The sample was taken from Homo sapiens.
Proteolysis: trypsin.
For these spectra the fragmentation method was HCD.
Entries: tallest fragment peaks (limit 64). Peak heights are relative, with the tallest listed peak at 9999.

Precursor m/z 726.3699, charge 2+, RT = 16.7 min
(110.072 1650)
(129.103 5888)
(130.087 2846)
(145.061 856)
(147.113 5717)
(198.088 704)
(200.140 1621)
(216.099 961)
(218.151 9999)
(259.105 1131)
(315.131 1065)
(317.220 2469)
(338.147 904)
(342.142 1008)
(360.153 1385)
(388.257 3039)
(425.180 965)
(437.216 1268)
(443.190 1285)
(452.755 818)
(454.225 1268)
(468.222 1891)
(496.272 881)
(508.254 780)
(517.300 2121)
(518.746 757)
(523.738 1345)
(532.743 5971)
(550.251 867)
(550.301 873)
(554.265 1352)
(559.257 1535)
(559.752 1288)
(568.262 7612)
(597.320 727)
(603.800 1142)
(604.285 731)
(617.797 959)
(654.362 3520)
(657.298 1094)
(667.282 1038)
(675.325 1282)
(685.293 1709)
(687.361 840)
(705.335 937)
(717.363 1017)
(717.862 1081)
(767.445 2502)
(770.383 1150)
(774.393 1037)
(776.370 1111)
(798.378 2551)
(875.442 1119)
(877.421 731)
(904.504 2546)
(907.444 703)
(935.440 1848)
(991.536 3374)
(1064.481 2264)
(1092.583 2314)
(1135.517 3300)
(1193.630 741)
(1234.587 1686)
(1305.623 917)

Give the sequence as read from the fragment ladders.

Given a precursor m/z of 726.3699 and a charge of 2+, the neutral mass equals 1450.725 Da.

y ions: C-terminus first, starting mass water plus a proton (19.018):
y1 147.113: +128.095 = K
y2 218.151: +71.038 = A
y3 317.220: +99.069 = V
y4 388.257: +71.037 = A
y5 517.300: +129.043 = perhaps E
y6 654.362: +137.062 = H
y7 767.445: +113.083 = L/I
y8 904.504: +137.059 = H
y9 991.536: +87.032 = S
y10 1092.583: +101.047 = T
y11 1193.630: +101.047 = T
Remainder from the last y ion to MH+: 258.10 = perhaps E + E

The b series goes from the N-terminus, and its starting value is a proton (1.007):
b2 145.061: +144.054 = a gap that could be G + S
b3 259.105: +114.044 = N
b4 360.153: +101.048 = T
b? 685.293: +325.140 = a gap of unknown composition
b? 798.378: +113.085 = L/I
b? 935.440: +137.062 = H
b? 1064.481: +129.041 = perhaps E
b? 1135.517: +71.036 = A
b? 1234.587: +99.070 = V
b? 1305.623: +71.036 = A
The whole peptide (MH+ - H2O) lies 128.10 above the last b ion, matching K

So far the sequence reads {144.054}NTTSHLH{129.041}AVAK, with masses in place of the unread parts. I and L are not distinguished.

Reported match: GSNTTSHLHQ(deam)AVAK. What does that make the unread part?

Gap 144.054 -> GS (144.053)
Gap 129.041 -> Q(deam) (129.043)
The peptide's calculated mass is 1450.716 Da.

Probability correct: 99%
Marked peaks: 218.151 -> y2, 568.262 -> b11^2, 532.743 -> b10^2, 129.103 -> y1-18, 147.113 -> y1, 654.362 -> y6, 991.536 -> y9, 1135.517 -> b11, 388.257 -> y4, 130.087 -> y1-17, 798.378 -> b8, 904.504 -> y8, 767.445 -> y7, 317.220 -> y3, 1092.583 -> y10, 1064.481 -> b10, 517.300 -> y5, 468.222 -> b9^2, 935.440 -> b9, 685.293 -> b7, 1234.587 -> b12, 110.072 -> imm(H), 200.140 -> y2-18, 559.257 -> b11-18^2, 360.153 -> b4, 523.738 -> b10-18^2, 559.752 -> b11-17^2, 443.190 -> b5-18, 437.216 -> int HQ(deam)AV, 770.383 -> a8, 259.105 -> b3, 657.298 -> a7, 717.862 -> parent-17^2, 667.282 -> b7-18, 717.363 -> parent-18^2, 342.142 -> b4-18, 216.099 -> int NT, 617.797 -> b12^2, 1305.623 -> b13, 338.147 -> int HQ(deam)A, 496.272 -> y9^2, 145.061 -> b2, 452.755 -> y8^2, 1193.630 -> y11, 597.320 -> y11^2, 198.088 -> int NT-18, 907.444 -> a9